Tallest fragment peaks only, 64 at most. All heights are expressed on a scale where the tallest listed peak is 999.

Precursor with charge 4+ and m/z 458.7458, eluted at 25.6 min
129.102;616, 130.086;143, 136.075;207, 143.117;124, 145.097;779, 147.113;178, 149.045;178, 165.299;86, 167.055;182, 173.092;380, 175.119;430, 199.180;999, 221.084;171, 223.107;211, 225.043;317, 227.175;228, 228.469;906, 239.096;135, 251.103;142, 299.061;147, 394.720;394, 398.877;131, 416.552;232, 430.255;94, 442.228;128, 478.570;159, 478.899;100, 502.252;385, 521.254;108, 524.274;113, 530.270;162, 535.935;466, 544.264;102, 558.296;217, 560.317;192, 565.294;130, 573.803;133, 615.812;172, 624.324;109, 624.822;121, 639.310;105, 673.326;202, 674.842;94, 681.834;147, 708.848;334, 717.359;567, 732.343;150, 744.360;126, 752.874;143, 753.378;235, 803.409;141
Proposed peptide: LITAADTTAEQRRTER
ID confidence: good
Formula: C74H130N26O28
Monoisotopic mass: 1830.9548 Da
Mass error: -0.4 ppm
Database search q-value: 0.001
Organism: Homo sapiens
Residues the ladder does not order: T8-E15
Labelled peaks: 145.10 = int(TA-CO), 173.09 = int(TA), 175.12 = y1, 199.18 = a2, 227.18 = b2, 416.55 = y10^3, 478.57 = y12^3, 502.25 = y13^3, 535.94 = y14^3, 565.29 = y9-NH3^2, 573.80 = y9^2, 615.81 = y10-NH3^2, 624.32 = y10^2, 624.82 = y10^2 13C, 673.33 = y11-NH3^2, 681.83 = y11^2, 708.85 = y12-NH3^2, 717.36 = y12^2, 744.36 = y13-NH3^2, 752.87 = y13^2, 753.38 = y13^2 13C, 803.41 = y14^2

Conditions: Biological source: Homo sapiens. Conditions of this sample: strain: HEK-293T; material: nuclear extract; extract: mNeonGreen-Trap immunoprecipitation. The digestion used trypsin. Fragment spectra were generated by HCD and measured on Orbitrap Exploris 480.